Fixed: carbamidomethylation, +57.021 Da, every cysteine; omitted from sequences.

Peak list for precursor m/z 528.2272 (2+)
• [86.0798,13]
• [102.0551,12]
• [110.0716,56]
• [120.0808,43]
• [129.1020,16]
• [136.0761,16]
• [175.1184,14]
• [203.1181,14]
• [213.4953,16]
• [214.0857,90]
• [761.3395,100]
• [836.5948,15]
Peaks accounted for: E immonium (102.0551); F immonium (120.0808); y1+ (175.1184); y7+ (761.3395)
Potential peptides:
1. FM[+15.9949]GAEEAER, 90%
Modified residues: oxidation on M2 | Theoretical neutral mass: 1054.4390 Da | Precursor mass error: +0.8 ppm | Bond coverage: 2 of 8 | Precursor neutral mass: 1054.440 Da | Stretches of unproven order: F1-M2, G3-E8

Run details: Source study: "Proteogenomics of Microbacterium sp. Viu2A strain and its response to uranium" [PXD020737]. Sample: Microbacterium sp. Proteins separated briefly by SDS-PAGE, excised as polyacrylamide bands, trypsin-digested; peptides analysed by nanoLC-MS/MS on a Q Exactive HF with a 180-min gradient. Conditions of this sample: strain: Viu2A. Cleaved with trypsin. Spectrometer: Q Exactive HF.